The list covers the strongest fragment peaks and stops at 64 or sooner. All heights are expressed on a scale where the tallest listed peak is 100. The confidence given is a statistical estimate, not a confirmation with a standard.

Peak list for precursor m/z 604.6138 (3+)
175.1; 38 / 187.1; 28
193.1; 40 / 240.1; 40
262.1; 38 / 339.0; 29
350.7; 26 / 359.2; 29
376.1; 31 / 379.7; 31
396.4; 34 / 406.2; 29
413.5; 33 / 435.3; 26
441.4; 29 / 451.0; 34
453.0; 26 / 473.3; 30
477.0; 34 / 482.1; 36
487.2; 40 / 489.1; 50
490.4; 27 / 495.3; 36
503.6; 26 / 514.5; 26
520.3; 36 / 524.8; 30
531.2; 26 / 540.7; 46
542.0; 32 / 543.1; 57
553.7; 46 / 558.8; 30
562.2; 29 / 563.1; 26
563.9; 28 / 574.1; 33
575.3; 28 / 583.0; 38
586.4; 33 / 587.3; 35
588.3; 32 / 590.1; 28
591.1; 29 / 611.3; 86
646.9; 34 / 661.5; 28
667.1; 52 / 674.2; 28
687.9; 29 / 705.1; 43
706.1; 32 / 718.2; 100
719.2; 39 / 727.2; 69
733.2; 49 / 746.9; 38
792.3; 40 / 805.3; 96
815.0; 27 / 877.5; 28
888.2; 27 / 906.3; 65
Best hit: KGYGANNSNTSNN[+0.9840]INSR
Confidence: possible, 50%
Alternative assignments: KGYGANNSNTSNNIN[+0.9840]SR [unlikely, 30%]; KGYGANNSNTSN[+0.9840]NINSR [unlikely, 20%]
These differ only in where the modification sits.
Measured neutral mass: 1810.820 Da
What each peak is for the leading candidate:
ion	m/z
y1	175.1
y2	262.1
y3	376.1
b8^2+	396.4
b4	406.2
y4	489.1
b6	591.1
y11^2+	611.3
y6	718.2
y6 isotope	719.2
b8	792.3
y7	805.3
y8 or b9	906.3

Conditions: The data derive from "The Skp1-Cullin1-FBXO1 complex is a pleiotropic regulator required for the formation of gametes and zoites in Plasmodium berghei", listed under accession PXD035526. Organism: Plasmodium berghei anka. Conditions of this sample: strain: ANKA; extract: anti-HA co-immunoprecipitation. MS2 resolution: low (0.5 m/z tolerance).